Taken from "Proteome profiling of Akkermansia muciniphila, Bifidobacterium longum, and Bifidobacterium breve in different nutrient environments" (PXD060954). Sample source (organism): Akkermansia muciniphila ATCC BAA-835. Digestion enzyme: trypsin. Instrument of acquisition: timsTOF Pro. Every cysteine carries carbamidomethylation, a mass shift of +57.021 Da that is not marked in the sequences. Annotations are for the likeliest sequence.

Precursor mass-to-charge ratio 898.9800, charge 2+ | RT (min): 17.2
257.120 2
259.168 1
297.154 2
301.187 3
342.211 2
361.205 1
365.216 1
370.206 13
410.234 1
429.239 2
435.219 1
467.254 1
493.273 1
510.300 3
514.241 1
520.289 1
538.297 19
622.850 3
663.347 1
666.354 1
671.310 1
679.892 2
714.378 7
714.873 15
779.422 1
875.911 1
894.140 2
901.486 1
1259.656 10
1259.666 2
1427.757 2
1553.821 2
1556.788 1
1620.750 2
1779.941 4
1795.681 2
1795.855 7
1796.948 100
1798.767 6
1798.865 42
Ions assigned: y11 = 1259.67 | y13 = 1427.76 | y13 2+ = 714.38 | b4 = 370.21 | b5 = 467.25 | b6 = 538.30 | b6-H2O = 520.29 | a4 = 342.21 | a6 = 510.30 | parent = 1796.95
Rank 1: IGAQPAPPDQQLSFTVK (0.60)